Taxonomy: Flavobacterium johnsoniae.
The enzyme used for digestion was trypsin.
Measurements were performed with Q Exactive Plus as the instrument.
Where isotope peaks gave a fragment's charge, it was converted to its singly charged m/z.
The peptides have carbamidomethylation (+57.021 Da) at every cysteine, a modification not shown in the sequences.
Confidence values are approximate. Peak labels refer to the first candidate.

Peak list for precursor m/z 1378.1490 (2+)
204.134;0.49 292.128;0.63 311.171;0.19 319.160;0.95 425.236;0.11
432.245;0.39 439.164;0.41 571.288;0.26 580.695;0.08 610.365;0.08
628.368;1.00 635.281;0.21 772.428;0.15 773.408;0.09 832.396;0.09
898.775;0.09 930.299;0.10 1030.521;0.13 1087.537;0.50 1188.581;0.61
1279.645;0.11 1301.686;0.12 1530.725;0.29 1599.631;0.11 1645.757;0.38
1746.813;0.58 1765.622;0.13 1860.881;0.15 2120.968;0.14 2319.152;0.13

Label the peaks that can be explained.
- 204.134: y2
- 319.160: y3
- 432.245: y4
- 628.368: y6
- 772.428: y8
- 1030.521: y11
- 1087.537: y12
- 1188.581: y13
- 1301.686: y14
- 1530.725: y16
- 1645.757: y17
- 1746.813: y18
- 2120.968: y21
- 292.128: b3
- 439.164: b4
- 635.281: b6
- 571.288: b6-CH4SO
- 832.396: b8-CH4SO
- 311.171: internal PVN
- 425.236: internal PVLN(+0.98)

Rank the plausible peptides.
AGYM(+15.99)PVNFLTDNDITGGNSGSPVLN(+0.98)GK
Match confidence: 0.99